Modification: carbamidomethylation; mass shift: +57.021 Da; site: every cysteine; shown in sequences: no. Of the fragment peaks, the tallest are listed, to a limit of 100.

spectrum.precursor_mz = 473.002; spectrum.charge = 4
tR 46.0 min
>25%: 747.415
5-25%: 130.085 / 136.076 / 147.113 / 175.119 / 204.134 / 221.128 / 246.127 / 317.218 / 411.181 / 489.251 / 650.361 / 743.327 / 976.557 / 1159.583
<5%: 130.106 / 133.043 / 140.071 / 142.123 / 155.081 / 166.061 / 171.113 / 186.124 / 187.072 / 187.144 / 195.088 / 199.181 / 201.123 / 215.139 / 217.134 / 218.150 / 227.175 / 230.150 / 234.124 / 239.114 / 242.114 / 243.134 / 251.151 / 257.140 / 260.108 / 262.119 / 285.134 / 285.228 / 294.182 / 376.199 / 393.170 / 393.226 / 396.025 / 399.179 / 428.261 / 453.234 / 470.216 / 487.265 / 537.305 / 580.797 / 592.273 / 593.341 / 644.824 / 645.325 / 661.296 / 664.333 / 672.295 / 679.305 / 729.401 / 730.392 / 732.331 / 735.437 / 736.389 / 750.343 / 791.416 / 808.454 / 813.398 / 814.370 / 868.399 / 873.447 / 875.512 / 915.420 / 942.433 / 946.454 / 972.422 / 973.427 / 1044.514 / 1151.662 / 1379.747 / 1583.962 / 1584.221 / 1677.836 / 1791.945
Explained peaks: 133.043: imm. C(cam); 155.081: internal-PG; 175.119: y1; 201.123: internal-SL; 230.150: internal-TK; 234.124: internal-FN-CO; 242.114: internal-PGS; 251.151: internal-IH; 257.140: internal-HF-CO; 260.108: b2; 262.119: internal-FN; 285.134: internal-HF; 376.199: y3-NH3; 393.226: y3; 399.179: internal-HFN; 411.181: internal-CIH; 470.216: internal-HFNA; 593.341: y5; 650.361: y6; 729.401: y7-H2O; 730.392: y7-NH3; 747.415: y7; 875.512: y8; 976.557: y9; 1379.747: y13
Peptide: VCIHFNAATKPGSLFAR - near certain, 99%
Calculated monoisotopic mass: 1887.9778 Da
Matched intensity: 49%
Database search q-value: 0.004
Observed mass: 1887.979 Da

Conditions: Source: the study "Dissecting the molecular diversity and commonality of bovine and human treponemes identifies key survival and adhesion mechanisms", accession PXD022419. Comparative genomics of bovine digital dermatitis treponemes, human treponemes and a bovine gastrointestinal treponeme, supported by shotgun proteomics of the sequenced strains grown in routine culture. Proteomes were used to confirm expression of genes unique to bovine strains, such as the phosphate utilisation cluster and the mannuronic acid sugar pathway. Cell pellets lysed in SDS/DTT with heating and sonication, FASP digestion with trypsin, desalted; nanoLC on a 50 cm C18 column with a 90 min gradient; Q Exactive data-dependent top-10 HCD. Proteins were proteolysed with trypsin. What were the spectra measured on? Q Exactive.